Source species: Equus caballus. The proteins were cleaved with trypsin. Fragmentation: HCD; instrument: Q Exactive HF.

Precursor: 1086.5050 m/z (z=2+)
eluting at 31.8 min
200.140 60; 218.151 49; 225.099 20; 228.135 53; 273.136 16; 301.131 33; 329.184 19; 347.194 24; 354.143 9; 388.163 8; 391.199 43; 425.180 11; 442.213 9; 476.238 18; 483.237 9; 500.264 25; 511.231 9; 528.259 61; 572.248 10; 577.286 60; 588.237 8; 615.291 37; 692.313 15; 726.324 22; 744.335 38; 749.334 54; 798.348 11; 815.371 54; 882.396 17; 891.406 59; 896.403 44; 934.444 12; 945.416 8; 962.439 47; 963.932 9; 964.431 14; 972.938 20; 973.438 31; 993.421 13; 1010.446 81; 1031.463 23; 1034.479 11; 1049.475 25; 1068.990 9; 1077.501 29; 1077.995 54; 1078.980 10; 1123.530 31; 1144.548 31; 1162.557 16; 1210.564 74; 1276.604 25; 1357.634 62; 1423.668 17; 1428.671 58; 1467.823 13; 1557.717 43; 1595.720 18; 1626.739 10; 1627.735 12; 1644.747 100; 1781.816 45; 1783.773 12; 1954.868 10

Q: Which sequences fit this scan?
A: NLYHSEAFSINFGDTEEAK 99%

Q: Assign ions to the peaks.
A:
| m/z | ion |
|---|---|
| 218.151 | y2 |
| 347.194 | y3 |
| 476.238 | y4 |
| 577.286 | y5 |
| 692.313 | y6 |
| 749.334 | y7 |
| 896.403 | y8 |
| 1010.446 | y9 |
| 1123.530 | y10 |
| 1210.564 | y11 |
| 1357.634 | y12 |
| 1428.671 | y13 |
| 1557.717 | y14 |
| 1644.747 | y15 |
| 1781.816 | y16 |
| 891.406 | y16^2 |
| 972.938 | y17^2 |
| 228.135 | b2 |
| 391.199 | b3 |
| 528.259 | b4 |
| 615.291 | b5 |
| 744.335 | b6 |
| 815.371 | b7 |
| 962.439 | b8 |
| 1049.475 | b9 |
| 1162.557 | b10 |
| 1276.604 | b11 |
| 1423.668 | b12 |
| 1595.720 | b14 |
| 1954.868 | b17 |
| 329.184 | y3-H2O |
| 993.421 | y9-NH3 |
| 1626.739 | y15-H2O |
| 882.396 | y16-H2O^2 |
| 963.932 | y17-H2O^2 |
| 964.431 | y17-NH3^2 |
| 511.231 | b4-NH3 |
| 726.324 | b6-H2O |
| 945.416 | b8-NH3 |
| 1031.463 | b9-H2O |
| 1144.548 | b10-H2O |
| 200.140 | a2 |
| 500.264 | a4 |
| 934.444 | a8 |
| 1077.501 | parent-H2O^2 |
| 1077.995 | parent-NH3^2 |
| 225.099 | int. HS |
| 273.136 | int. YH-CO |
| 301.131 | int. YH |
| 354.143 | int. HSE |
| 388.163 | int. YHS |
| 425.180 | int. HSEA |
| 973.438 | y17^2 isotope |
| 1627.735 | y15-H2O isotope |